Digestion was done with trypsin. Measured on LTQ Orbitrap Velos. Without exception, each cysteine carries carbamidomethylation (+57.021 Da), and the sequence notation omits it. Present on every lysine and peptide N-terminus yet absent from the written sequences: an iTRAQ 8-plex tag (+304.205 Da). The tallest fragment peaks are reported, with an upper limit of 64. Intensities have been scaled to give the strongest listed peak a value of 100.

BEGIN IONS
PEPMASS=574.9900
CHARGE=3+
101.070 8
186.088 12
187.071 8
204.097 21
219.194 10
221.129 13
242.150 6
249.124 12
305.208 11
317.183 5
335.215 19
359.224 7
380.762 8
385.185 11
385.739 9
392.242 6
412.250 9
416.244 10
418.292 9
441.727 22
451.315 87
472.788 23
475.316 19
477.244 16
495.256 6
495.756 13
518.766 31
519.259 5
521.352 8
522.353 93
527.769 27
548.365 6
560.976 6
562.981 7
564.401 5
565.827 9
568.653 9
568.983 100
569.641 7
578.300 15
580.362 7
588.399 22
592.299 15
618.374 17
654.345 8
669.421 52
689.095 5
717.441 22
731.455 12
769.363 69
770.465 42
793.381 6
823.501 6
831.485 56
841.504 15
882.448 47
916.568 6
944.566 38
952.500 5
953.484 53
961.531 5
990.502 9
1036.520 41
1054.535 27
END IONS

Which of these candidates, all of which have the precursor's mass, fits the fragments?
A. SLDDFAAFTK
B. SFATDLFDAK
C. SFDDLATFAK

Choice C, SFDDLATFAK.

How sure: 0.99
Fragment matches: 568.98 = parent-18^3+ | 522.35 = y2 | 451.32 = y1 | 769.36 = b4 | 953.48 = b6 | 669.42 = y3 | 882.45 = b5 | 770.47 = y4 | 1036.52 = b7-18 | 1054.54 = b7 | 335.22 = y3^2+ | 841.50 = y5 | 221.13 = TF-28 internal | 249.12 = TF internal | 385.74 = y4^2+ | 412.25 = y5-18^2+ | 654.35 = b3 | 823.50 = y5-18 | 392.24 = b1